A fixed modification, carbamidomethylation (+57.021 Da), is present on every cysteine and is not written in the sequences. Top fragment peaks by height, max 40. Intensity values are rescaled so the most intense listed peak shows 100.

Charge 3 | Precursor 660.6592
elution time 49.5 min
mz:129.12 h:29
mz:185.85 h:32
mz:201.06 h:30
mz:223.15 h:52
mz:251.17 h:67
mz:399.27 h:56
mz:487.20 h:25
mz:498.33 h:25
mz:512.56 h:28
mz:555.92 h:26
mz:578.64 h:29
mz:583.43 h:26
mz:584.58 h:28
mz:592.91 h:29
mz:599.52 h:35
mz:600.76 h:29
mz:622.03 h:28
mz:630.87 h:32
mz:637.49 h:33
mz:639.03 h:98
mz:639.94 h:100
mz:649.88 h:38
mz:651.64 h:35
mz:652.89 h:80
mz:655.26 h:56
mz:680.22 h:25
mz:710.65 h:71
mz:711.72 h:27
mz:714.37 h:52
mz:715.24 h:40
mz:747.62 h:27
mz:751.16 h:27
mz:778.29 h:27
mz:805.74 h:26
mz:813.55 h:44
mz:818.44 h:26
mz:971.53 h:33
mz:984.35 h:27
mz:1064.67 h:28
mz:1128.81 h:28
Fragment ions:
  399.27 y3
  512.56 y4
  583.43 y5
  714.37 y6
  813.55 y7
  1128.81 y10
  251.17 b2
  637.49 b6
  555.92 y10-18^2
  223.15 a2
  584.58 b12^2 or y11-18^2
Hits:
  HLTVDAASGEGEVMALSHR [99%]
Theoretical neutral mass: 1978.9531 Da | Matched intensity: 28% | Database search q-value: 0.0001

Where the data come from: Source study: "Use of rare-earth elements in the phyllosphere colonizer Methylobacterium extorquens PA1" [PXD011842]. Sample origin: Methylorubrum extorquens PA1. Protein digestion was performed with trypsin. MS/MS on Orbitrap Fusion, fragmentation by HCD. Fragment masses are of low resolution, good to about 0.5 m/z.